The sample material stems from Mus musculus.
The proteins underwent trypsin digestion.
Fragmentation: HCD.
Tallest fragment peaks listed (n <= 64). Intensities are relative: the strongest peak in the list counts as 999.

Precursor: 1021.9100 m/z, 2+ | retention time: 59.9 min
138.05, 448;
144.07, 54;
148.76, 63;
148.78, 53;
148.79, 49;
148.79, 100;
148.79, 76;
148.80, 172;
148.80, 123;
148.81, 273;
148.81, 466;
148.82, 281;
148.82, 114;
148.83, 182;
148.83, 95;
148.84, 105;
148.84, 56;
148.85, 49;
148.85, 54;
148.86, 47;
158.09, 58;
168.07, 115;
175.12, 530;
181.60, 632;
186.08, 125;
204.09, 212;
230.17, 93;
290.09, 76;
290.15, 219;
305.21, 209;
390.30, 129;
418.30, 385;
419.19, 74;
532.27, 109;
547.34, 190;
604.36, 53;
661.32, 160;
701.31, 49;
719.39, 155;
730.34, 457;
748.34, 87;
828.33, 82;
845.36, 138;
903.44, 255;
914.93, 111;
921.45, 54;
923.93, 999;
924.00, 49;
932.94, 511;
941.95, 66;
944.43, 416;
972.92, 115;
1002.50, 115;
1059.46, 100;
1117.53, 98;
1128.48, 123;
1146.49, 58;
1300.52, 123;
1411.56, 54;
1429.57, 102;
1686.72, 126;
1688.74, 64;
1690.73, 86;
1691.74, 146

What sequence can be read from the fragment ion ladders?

The precursor at m/z 1021.9100 with charge 2+ has a neutral mass of 2041.805 Da.

Here is the y series, read from the C-terminus and starting from water plus a proton (19.018):
y1 175.12: +156.10 = R
y2 290.15: +115.03 = D
y3 419.19: +129.04 = E
y4 532.27: +113.08 = L/I
y5 661.32: +129.05 = E
MH+ minus the last y ion: 1381.49 = a gap (residues unknown)

The b-ion series, read from the N-terminus, with a start of 1.007 (one proton):
b1 418.30: +417.29 = L/I with the terminal +304.21
b2 547.34: +129.04 = E
b3 604.36: +57.02 = G
b4 719.39: +115.03 = D

From b 719.39, y 661.32 and the neutral mass: 663.11 = a gap (residues unknown)

Partial sequence: (tmtpro)-LEGD{663.11}ELEDR. Each L may be isoleucine.

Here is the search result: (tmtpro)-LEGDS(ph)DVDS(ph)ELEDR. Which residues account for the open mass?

663.11 = S(ph)DVDS(ph) (calculated 663.119)
Peptide mass: 2041.809 Da (calculated).

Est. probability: 99%
Marked peaks: y1-NH3 (158.09), y1 (175.12), y2 (290.15), whole tag (305.21), a1 (390.30), b1 (418.30), y3 (419.19), y4 (532.27), b2 (547.34), b3 (604.36), y5 (661.32), b4 (719.39), y6-H3PO4 (730.34), y7-H3PO4 (845.36), b6-H3PO4 (903.44), y8-H3PO4 (944.43), prec-H3PO4^2+ (972.92), b7-H3PO4 (1002.50), y9-H3PO4 (1059.46), b8-H3PO4 (1117.53)